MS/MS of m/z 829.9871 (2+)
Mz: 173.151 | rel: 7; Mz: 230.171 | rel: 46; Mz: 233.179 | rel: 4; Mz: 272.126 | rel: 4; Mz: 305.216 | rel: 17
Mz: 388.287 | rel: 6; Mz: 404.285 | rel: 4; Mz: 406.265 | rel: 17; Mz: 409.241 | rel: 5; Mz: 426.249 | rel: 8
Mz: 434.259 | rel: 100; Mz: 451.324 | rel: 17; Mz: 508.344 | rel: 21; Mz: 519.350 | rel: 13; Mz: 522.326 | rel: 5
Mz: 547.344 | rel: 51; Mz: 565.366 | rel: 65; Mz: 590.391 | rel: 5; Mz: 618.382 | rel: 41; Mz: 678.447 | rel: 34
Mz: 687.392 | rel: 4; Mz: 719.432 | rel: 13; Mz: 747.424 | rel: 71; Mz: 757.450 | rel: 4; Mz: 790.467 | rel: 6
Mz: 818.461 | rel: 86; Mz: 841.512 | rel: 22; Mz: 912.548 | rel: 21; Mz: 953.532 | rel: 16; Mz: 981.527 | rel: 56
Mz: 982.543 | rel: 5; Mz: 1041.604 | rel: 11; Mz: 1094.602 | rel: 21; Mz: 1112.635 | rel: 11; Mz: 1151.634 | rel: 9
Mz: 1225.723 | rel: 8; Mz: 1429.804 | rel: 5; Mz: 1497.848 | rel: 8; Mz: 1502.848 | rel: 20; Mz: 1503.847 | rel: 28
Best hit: [TMTpro]-EIAEAYLGGK[TMTpro] (99%)
Modifications: a TMTpro tag on the N-terminus and a TMTpro tag on K10
Precursor mass error: +3.6 ppm
Share of listed intensity explained: 82%
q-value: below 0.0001
Neutral mass: 1657.960 Da
Residues whose order the peaks leave open: none
Fragment assignments: 272.13 internal AEA | 305.22 cleaved tag | 406.27 a1 | 434.26 b1 | 451.32 y1 | 508.34 y2 | 519.35 a2 | 547.34 b2 | 565.37 y3 | 590.39 a3 | 618.38 b3 | 678.45 y4 | 719.43 a4 | 747.42 b4 | 790.47 a5 | 818.46 b5 | 841.51 y5 | 912.55 y6 | 953.53 a6 | 981.53 b6 | 1041.60 y7 | 1094.60 b7 | 1112.64 y8 | 1151.63 b8 | 1225.72 y9

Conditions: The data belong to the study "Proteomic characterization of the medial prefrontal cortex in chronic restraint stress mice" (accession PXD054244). The biological material was derived from Mus musculus. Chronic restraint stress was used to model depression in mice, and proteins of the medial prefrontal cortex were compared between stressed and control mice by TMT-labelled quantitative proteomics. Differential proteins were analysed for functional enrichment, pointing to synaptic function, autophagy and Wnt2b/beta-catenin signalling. Sample details: material: medial prefrontal cortex. Digest: trypsin. The peptides were measured on Orbitrap Fusion Lumos.